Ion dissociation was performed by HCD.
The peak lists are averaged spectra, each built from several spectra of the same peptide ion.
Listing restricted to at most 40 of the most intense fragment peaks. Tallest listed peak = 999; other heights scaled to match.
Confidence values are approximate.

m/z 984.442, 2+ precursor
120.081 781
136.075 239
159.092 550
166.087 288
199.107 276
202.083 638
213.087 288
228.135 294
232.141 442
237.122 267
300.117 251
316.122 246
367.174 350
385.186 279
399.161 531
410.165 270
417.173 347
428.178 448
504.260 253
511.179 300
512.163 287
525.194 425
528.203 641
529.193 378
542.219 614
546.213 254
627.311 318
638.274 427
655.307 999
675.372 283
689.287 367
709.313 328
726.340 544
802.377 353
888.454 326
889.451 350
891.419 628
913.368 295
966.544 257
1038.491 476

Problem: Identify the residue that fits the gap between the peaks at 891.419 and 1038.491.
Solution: The residue mass of phenylalanine (F) is 147.068, which matches the gap of 147.072.

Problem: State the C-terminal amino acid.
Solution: Phenylalanine (F)

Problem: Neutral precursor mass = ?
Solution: With 1.00728 as the proton mass, (m/z − 1.00728) × 2 = 1966.869 Da.

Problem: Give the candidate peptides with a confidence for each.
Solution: SNNTEPTWFPDSQNLAF, 0.99

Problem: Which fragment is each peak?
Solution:
mz,ion
166.087,y1
237.122,y2
891.419,y8
1038.491,y9
202.083,b2
316.122,b3
417.173,b4
546.213,b5
399.161,b4-H2O
528.203,b5-H2O
529.193,b5-NH3
913.368,b8-NH3
300.117,internal PDS
367.174,internal PTW-H2O
385.186,internal PTW
428.178,internal PDSQ
542.219,internal PDSQN
655.307,internal PDSQNL
120.081,immonium F
159.092,immonium W

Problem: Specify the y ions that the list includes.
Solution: y1, y2, y8 and y9.

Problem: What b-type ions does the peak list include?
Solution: b2, b3, b4 and b5.

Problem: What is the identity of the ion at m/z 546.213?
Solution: m/z 546.213 is due to b5, that is, the first 5 residues (SNNTE), charge 1+.